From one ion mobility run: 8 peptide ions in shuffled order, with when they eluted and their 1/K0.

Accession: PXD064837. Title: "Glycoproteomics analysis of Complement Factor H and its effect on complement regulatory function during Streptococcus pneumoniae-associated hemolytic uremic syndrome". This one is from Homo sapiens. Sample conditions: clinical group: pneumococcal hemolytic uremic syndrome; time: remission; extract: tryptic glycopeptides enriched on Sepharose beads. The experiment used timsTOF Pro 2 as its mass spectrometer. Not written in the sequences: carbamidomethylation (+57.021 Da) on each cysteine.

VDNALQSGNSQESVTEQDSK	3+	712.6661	6.6	0.874
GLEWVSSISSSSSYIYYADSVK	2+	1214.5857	17.9	1.232
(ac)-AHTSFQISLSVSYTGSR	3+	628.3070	15.5	0.857
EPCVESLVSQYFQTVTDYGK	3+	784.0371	21.5	0.989
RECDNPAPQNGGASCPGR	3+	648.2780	4.4	0.824
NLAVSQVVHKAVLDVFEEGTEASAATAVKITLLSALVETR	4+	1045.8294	26.1	1.236
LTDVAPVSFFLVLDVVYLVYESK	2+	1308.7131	28.4	1.396
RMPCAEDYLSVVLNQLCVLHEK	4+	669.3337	21.4	0.924